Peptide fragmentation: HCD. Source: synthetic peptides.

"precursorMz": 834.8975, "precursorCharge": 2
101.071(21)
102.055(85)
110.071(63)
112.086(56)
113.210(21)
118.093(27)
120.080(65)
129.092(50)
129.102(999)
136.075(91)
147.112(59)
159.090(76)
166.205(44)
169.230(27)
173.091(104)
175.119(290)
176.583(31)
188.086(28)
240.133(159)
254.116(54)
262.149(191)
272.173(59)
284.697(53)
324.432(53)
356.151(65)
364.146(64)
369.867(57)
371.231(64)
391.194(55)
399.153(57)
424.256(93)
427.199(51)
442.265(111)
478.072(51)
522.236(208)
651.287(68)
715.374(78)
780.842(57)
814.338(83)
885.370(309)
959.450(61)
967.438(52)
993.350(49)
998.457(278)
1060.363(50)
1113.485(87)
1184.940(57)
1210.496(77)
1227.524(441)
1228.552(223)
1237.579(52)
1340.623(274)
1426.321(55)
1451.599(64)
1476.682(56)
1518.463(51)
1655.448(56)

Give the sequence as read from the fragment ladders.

From precursor m/z 834.8975 and charge 2+, the neutral mass comes to 1667.780 Da.

Reading the y ions from the C-terminus, with water plus a proton (19.018) as the start:
y1 175.119: +156.101 = R
y2 262.149: +87.030 = S
y3 391.194: +129.045 = E
y4 522.236: +131.042 = M
y5 651.287: +129.051 = E
y6 814.338: +163.051 = Y
y7 885.370: +71.032 = A
y8 998.457: +113.087 = L/I
y9 1113.485: +115.028 = D
y10 1227.524: +114.039 = N
y11 1340.623: +113.099 = L/I
From: last y ion; to: whole peptide (MH+); difference: 328.16 = residues left unassigned

Result: <gap 328.16>LNDLAYEMESR, incomplete where a mass is shown. Read L as L or I.

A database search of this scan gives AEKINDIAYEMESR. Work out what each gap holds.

AEK weighs 328.175, for the gap of 328.16.
Total: 1667.782 Da calculated, 1667.780 Da from the precursor.

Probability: 99%
Fragment matches:
102.055: imm E
112.086: imm R-NH3
136.075: imm Y
173.091: a2
175.119: y1
262.149: y2
371.231: int EKI
391.194: y3
424.256: b4-H2O
442.265: b4
522.236: y4
651.287: y5
814.338: y6
885.370: y7
998.457: y8
1113.485: y9
1210.496: y10-NH3
1227.524: y10
1340.623: y11
1476.682: b13-H2O